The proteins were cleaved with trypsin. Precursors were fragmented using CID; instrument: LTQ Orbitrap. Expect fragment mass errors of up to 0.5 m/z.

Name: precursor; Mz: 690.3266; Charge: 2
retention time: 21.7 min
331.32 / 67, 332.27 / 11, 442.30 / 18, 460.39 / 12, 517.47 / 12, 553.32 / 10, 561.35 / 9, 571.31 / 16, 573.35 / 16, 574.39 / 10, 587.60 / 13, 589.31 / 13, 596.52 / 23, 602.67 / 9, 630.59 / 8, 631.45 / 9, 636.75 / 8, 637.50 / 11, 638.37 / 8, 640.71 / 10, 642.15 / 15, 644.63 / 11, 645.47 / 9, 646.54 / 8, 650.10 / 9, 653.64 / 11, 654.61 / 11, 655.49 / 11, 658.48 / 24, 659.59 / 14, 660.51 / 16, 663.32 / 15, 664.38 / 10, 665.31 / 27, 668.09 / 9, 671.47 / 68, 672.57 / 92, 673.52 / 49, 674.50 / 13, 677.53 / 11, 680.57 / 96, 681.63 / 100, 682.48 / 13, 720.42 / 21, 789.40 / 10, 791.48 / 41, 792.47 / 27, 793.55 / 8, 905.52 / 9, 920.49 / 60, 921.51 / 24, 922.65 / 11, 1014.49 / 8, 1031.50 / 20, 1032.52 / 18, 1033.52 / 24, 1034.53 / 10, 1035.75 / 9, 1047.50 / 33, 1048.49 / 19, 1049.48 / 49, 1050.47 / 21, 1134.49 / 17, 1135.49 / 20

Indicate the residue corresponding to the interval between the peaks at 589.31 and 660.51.
That is a gap of 71.20, so it matches alanine (A) (residue mass 71.04).

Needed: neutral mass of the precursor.
Evaluating 2 × (m/z − 1.00728) gives 1378.639 Da.

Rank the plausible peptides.
TSGTLEAM[+15.9949]NQPSK
Probability: 0.99
Also possible: none

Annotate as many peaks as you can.
331.32 -> y3; 573.35 -> y5; 720.42 -> y6; 791.48 -> y7; 920.49 -> y8; 1033.52 -> y9; 517.47 -> y9^2; 1134.49 -> y10; 596.52 -> y11^2; 460.39 -> b5; 589.31 -> b6; 660.51 -> b7; 1049.48 -> b10; 571.31 -> b6-18; 789.40 -> b8-18; 1031.50 -> b10-18; 442.30 -> b5-18 or y4-17; 681.63 -> parent-18^2; 792.47 -> y7 13C; 1034.53 -> y9 13C; 1050.47 -> b10 13C

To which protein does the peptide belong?
Arf-GAP with SH3 domain, ANK repeat and PH domain-containing protein 2 (Asap2, Q7SIG6), residues 811 to 823.

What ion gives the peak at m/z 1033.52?
The ion y9 gives the peak at m/z 1033.52; it corresponds to the last 9 residues (LEAMNQPSK), charge 1+.

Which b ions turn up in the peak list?
b5, b6, b7 and b10.